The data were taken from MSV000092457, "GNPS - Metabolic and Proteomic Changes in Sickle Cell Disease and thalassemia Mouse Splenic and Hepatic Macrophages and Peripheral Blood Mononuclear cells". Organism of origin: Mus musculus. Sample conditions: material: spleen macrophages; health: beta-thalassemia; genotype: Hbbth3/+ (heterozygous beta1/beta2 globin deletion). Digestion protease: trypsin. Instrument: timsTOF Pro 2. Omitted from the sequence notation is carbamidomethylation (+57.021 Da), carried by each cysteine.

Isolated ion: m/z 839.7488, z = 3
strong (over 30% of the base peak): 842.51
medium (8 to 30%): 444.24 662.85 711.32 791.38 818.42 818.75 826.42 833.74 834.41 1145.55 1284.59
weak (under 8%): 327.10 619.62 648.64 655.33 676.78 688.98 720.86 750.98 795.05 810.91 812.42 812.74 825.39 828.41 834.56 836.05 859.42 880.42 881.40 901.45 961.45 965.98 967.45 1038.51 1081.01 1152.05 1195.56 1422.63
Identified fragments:
m/z 444.24: y4
m/z 655.33: y6
m/z 1284.59: y11
m/z 711.32: y12^2
m/z 818.42: prec-64^3
m/z 833.74: prec-18^3
Assignment: RQAVM(ox)VPLGQHSEEHFPNPEAK
Reliability: low, 60%